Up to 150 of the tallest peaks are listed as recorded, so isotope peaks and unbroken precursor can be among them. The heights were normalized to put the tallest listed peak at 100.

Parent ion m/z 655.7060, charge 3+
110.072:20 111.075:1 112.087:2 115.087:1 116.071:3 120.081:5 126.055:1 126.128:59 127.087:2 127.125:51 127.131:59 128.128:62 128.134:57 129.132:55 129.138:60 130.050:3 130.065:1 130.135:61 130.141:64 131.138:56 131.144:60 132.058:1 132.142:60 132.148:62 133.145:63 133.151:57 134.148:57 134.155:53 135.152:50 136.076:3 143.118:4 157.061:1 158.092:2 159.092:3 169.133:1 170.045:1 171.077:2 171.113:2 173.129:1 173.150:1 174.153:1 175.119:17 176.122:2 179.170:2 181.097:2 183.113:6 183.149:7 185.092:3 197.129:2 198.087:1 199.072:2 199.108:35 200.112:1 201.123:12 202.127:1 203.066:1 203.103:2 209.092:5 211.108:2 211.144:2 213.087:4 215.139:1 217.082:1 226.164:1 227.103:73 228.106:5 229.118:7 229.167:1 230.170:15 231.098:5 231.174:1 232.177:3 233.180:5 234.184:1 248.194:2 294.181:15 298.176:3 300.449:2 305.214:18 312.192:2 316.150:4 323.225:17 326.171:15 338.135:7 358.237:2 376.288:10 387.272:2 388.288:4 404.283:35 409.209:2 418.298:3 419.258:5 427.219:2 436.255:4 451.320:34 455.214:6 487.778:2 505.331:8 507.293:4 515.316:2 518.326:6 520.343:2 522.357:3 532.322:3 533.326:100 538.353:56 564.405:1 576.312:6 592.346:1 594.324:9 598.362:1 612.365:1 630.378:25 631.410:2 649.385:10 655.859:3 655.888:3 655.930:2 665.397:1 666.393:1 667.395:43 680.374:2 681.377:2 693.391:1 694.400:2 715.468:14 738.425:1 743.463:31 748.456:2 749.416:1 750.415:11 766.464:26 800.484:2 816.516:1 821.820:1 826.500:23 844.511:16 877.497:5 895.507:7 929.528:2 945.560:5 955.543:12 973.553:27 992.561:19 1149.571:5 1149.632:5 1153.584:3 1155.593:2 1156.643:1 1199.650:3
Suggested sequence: [TMTpro]-VEPITEPEVESK[TMTpro], probability 0.99
Mods: a TMTpro tag on the N-terminus and a TMTpro tag on K12 | Elemental formula: C75[13C]14H147N15[15N]4O29 | Matched intensity: 87% | Backbone bonds with an ion: 11 of 11 | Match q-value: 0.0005 | Protein match: Titin (TTN, Q8WZ42)
Fragment matches:
- 126.128: reporter ion
- 127.125: reporter ion
- 127.131: reporter ion
- 128.128: reporter ion
- 128.134: reporter ion
- 129.132: reporter ion
- 129.138: reporter ion
- 130.135: reporter ion
- 130.141: reporter ion
- 131.138: reporter ion
- 131.144: reporter ion
- 132.142: reporter ion
- 132.148: reporter ion
- 133.145: reporter ion
- 133.151: reporter ion
- 134.148: reporter ion
- 134.155: reporter ion
- 135.152: reporter ion
- 183.149: int(PI-CO)
- 197.129: int(IT-H2O)
- 199.072: int(ES-H2O)
- 199.108: int(EP-CO)
- 200.112: int(EP-CO) iso1
- 201.123: int(EV-CO)
- 202.127: int(EV-CO) iso1
- 203.103: int(TE-CO)
- 209.092: int(EP-H2O)
- 211.108: int(EV-H2O)
- 211.144: int(PI)
- 213.087: int(TE-H2O)
- 215.139: int(IT)
- 217.082: int(ES)
- 226.164: y1²⁺
- 227.103: int(EP)
- 228.106: int(EP) iso1
- 229.118: int(EV)
- 231.098: int(TE)
- 294.181: int(PIT-H2O)
- 305.214: intact tag
- 312.192: int(PIT)
- 316.150: int(VES)
- 326.171: int(PEV)
- 376.288: a1
- 404.283: b1
- 451.320: y1
- 455.214: int(EPEV)
- 487.778: y6-H2O²⁺
- 505.331: a2
- 515.316: b2-H2O
- 520.343: y2-H2O
- 533.326: b2
- 538.353: y2
- 612.365: b3-H2O
- 630.378: b3
- 649.385: y3-H2O
- 667.395: y3
- 715.468: a4
- 743.463: b4
- 748.456: y4-H2O
- 766.464: y4
- 816.516: a5
- 826.500: b5-H2O
- 844.511: b5
- 877.497: y5-H2O
- 895.507: y5
- 945.560: a6
- 955.543: b6-H2O
- 973.553: b6
- 992.561: y6
- 1199.650: b8

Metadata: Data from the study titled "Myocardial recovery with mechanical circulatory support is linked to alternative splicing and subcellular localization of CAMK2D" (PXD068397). This one is from Homo sapiens. The protein sample was treated with trypsin for digestion. Run on Q Exactive HF-X. Fragment m/z values are singly charged equivalents where a charge could be assigned, and as recorded otherwise.